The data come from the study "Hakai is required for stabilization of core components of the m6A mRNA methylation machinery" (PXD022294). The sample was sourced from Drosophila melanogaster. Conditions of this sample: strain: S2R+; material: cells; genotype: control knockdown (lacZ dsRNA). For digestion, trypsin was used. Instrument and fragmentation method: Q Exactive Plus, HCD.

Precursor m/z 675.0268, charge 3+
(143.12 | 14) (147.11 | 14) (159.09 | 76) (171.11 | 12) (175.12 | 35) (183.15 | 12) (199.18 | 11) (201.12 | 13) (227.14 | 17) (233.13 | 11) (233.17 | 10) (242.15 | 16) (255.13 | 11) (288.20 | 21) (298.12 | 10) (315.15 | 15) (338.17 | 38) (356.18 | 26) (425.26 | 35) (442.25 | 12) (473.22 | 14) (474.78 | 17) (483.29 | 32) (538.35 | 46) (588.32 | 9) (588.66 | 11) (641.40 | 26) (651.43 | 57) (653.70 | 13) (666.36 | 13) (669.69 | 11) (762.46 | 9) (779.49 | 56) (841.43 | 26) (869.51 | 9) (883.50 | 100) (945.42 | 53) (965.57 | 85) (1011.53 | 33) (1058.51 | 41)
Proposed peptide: M[+15.9949]LHQTFNGIWQLLHIR
Assignment confidence: high, 99%
Chemical formula: C93H143N27O22S; Share of listed intensity explained: 63%; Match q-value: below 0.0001; Protein match: Integrator complex subunit 3 (IntS3, Q7PLS8); Residues: 257-272; Precursor neutral mass: 2022.059 Da
Annotated peaks: y7 965.57; Imm-W 159.09; y5 651.43; y6 779.49; b8 945.42; y4 538.35; b9 1058.51; y3 425.26; y1 175.12; y7++ 483.29; y2 288.20; y7-NH3++ 474.78; int(QL) 242.15; int(WQ) 315.15; b8++ 473.22; int(GI-CO) 143.12; prec-CH4SO+++ 653.70; int(GI) 171.11; y14+++ 13C 588.66; a2 233.13; y6-NH3 762.46; y14+++ 588.32